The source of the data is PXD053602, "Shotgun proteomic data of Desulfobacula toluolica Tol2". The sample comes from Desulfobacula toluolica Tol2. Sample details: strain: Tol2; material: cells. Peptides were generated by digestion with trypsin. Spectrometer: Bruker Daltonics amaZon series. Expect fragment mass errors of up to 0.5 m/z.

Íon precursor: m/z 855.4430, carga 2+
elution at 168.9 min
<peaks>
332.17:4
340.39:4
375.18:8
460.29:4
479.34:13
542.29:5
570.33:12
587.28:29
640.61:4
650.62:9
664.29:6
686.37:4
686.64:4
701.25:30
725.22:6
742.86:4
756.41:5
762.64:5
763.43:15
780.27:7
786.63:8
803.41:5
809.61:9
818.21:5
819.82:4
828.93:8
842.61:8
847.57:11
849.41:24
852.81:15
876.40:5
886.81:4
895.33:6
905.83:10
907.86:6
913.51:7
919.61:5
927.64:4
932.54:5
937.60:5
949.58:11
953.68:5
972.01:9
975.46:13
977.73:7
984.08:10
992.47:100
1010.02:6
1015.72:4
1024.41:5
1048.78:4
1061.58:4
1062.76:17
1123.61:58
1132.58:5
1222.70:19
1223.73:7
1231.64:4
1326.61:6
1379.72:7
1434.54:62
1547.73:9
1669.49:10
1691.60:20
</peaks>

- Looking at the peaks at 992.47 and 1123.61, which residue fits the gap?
  Difference 131.14, in line with methionine (M) (residue mass 131.04).

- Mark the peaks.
  m/z 332.17: y3
m/z 375.18: b3
m/z 460.29: a4
m/z 479.34: y4
m/z 570.33: b5-17
m/z 587.28: b5
m/z 763.43: y7-17
m/z 913.51: b8-17
m/z 975.46: y9-17
m/z 992.47: y9
m/z 1061.58: b9
m/z 1123.61: y10
m/z 1132.58: b10
m/z 1222.70: y11
m/z 1223.73: y11+i
m/z 1231.64: b11

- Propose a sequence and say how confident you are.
  #1 LFNIVMPDMAVFGQK 99%